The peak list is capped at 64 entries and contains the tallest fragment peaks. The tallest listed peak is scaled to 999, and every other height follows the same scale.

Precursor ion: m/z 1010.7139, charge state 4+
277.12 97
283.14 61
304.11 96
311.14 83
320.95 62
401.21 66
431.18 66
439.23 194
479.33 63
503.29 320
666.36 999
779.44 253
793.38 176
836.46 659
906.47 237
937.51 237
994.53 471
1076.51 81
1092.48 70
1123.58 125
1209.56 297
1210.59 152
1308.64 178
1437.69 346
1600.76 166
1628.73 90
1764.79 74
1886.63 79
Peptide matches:
* ISTHPEQLTSDVEYFEVDNAHC(cam)ADGTEGTGIYTQVR (90%)
Modified residues: carbamidomethylation on C22
Explained intensity: 88%
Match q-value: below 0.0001
Precursor neutral mass: 4038.826 Da
Order not fixed by the main ion series: I1-H4, P5-Q7, T9-D11, F15-A20, H21-T26, T33-R36
Identified fragments: {"277.12": "internal FE", "304.11": "internal TSD", "311.14": "internal YF", "431.18": "internal SDVE", "439.23": "b4", "503.29": "y4", "666.36": "y5", "779.44": "y6", "793.38": "b7", "836.46": "y7", "906.47": "b8", "937.51": "y8", "994.53": "y9", "1123.58": "y10", "1209.56": "b11", "1308.64": "b12", "1437.69": "b13", "1600.76": "b14", "1764.79": "y16"}

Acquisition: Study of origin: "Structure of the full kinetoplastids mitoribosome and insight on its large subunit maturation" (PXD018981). The study's record names Leishmania tarentolae and Trypanosoma cruzi cruzi. Digestion of the proteins employed trypsin. Instrument for these spectra: Q Exactive.